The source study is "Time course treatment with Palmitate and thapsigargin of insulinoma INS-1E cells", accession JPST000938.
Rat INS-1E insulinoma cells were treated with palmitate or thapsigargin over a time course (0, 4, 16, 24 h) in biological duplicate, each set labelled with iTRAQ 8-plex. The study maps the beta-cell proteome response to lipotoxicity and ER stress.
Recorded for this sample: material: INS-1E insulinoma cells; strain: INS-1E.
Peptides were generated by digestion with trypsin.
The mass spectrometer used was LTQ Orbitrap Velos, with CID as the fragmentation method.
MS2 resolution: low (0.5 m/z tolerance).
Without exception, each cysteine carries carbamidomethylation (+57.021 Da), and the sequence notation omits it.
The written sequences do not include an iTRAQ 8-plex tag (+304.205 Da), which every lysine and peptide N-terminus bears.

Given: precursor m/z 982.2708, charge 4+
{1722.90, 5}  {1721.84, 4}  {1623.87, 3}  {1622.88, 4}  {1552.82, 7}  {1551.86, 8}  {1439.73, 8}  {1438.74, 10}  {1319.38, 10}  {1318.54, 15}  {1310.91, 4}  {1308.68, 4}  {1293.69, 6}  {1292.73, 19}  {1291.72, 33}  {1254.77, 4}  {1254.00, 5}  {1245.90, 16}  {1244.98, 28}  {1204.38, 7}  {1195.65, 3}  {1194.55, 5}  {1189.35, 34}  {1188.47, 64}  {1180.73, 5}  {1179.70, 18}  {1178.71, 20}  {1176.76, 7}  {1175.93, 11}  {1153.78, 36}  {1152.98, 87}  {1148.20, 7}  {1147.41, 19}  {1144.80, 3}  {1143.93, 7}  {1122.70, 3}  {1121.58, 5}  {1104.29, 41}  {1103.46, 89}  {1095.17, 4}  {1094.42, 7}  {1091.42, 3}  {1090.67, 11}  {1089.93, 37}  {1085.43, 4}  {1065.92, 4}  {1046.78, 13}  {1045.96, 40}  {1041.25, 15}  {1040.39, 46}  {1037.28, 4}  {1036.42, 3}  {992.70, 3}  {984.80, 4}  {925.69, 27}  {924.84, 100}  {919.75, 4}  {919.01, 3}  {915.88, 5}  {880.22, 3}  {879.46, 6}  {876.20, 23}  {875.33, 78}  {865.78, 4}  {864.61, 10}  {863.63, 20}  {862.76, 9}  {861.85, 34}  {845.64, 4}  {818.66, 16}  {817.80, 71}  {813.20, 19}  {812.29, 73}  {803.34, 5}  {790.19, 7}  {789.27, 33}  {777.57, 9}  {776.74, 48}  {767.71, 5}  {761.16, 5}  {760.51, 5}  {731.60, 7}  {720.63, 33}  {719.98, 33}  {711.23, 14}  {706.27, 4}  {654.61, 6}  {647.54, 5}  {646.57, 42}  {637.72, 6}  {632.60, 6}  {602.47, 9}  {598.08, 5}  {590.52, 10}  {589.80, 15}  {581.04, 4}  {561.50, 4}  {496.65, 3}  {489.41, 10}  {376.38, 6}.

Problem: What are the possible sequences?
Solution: ALLENM(+15.99)EGLFLAVDEIVDGGVILESDPQQVVHR
Est. probability: 99%

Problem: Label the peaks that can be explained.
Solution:
- b1, 376.38
- b2, 489.41
- b3, 602.47
- b9++, 646.57
- y12++, 711.23
- b4, 731.60
- y13++, 760.51
- b11++, 776.74
- y14++, 789.27
- y15++, 817.80
- y7, 863.63
- y7 M+1, 864.61
- y16++, 875.33
- y17++, 924.84
- b6, 992.70
- b16++, 1040.39
- y19++, 1045.96
- b17++, 1089.93
- y20++, 1103.46
- b7, 1121.58
- b7 M+1, 1122.70
- b18++, 1147.41
- y21++, 1152.98
- b19++, 1175.93
- b8, 1178.71
- b8 M+1, 1179.70
- y22++, 1188.47
- y10, 1194.55
- y10 M+1, 1195.65
- b20++, 1204.38
- y23++ or b21-H2O++, 1244.98
- b9, 1291.72
- b9 M+1, 1292.73
- y24++, 1318.54
- b10, 1438.74
- b10 M+1, 1439.73
- b11, 1551.86
- b11 M+1, 1552.82
- b12, 1622.88
- b12 M+1, 1623.87

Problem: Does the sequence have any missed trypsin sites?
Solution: Count: 0.

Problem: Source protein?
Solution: Coatomer subunit zeta (Copz1, A0A8I6GK73, Rattus norvegicus), residues 108 to 140.

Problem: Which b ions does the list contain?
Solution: b1, b2, b3, b4, b6, b7, b8, b9, b10, b11, b12, b16, b17, b18, b19 and b20.

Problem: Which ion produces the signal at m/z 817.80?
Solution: The ion at m/z 817.80 is y15++, corresponding to the last 15 residues (GGVILESDPQQVVHR), charge 2+.